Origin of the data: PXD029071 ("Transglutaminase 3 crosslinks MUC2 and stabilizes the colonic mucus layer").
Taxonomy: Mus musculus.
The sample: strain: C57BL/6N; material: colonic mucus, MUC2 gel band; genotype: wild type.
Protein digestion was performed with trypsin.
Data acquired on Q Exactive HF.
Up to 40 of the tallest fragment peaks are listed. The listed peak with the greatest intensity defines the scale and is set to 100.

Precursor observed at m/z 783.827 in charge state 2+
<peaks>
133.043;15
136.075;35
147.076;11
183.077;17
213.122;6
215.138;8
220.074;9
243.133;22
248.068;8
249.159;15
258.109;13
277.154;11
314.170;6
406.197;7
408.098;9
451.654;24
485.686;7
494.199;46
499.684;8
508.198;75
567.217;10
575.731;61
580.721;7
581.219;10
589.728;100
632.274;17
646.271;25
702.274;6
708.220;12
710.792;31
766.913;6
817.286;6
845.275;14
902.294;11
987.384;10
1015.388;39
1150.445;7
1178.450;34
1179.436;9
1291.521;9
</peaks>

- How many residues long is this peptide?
  A total of 13 residues.

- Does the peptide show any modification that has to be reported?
  Yes. To report: carbamidomethylation on C1 and carbamidomethylation on C3.

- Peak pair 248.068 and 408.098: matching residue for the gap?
  Peak-to-peak difference 160.030; matches cysteine (C) with carbamidomethylation, residue mass 160.031.

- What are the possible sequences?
  C(cam)SC(cam)YHHGLYLEAG (confidence 0.99)

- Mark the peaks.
  a1 at 133.043 | imm(Y) at 136.075 | y2 at 147.076 | int(LE-CO) at 215.138 | a2 at 220.074 | int(LE) at 243.133 | b2 at 248.068 | int(LY-CO) at 249.159 | y3-H2O at 258.109 | int(LY) at 277.154 | int(LEA) at 314.170 | int(YLE) at 406.197 | b3 at 408.098 | b7(2+) at 451.654 | b8(2+) at 508.198 | b9-H2O(2+) at 580.721 | b9(2+) at 589.728 | b10(2+) at 646.271 | b5 at 708.220 | b11(2+) at 710.792 | a6 at 817.286 | b6 at 845.275 | b7 at 902.294 | a8 at 987.384 | b8 at 1015.388 | a9 at 1150.445 | b9 at 1178.450 | b10 at 1291.521

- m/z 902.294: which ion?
  At m/z 902.294: b7, corresponding to the first 7 residues (CSCYHHG), charge 1+.

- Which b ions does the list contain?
  b2, b3, b5, b6, b7, b8, b9, b10 and b11.